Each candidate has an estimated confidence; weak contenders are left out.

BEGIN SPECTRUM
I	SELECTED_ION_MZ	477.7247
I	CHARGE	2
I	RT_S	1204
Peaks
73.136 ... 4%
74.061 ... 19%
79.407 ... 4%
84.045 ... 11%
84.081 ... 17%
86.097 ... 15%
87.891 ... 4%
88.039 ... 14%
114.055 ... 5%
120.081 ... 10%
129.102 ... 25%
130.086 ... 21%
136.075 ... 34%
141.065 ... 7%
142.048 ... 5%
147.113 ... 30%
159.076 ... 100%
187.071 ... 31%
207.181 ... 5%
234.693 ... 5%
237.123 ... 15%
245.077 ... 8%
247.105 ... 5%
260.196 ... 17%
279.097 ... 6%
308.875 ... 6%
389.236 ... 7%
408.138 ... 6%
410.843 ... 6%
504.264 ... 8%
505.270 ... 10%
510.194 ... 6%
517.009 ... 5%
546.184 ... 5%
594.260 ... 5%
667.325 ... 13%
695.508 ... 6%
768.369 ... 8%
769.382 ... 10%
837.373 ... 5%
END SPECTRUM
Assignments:
* 159.076 = a2
* 136.075 = immonium Y
* 187.071 = b2
* 147.113 = y1
* 129.102 = y1-H2O
* 130.086 = y1-NH3
* 74.061 = immonium T
* 260.196 = y2
* 84.081 = immonium K-NH3
* 86.097 = immonium L/I
* 88.039 = a1
* 667.325 = y5
* 84.045 = immonium E-H2O
* 504.264 = y4
* 768.369 = y6
* 245.077 = internal DE
* 389.236 = y3
* 279.097 = internal YD
* 408.138 = internal YDE
Likeliest peptide: DATYDEIK
Conf.: almost certain
Competing matches: none in contention
Mods: none
Formula: C41H63N9O17
Calculated monoisotopic mass: 953.4342 Da
Backbone bonds with an ion: 6 of 7
Species: Diaphorina citri

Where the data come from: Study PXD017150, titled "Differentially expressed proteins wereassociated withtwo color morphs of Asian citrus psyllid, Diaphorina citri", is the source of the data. Taxon: Diaphorina citri. Proteolysis was carried out with trypsin. Instrument = Q Exactive.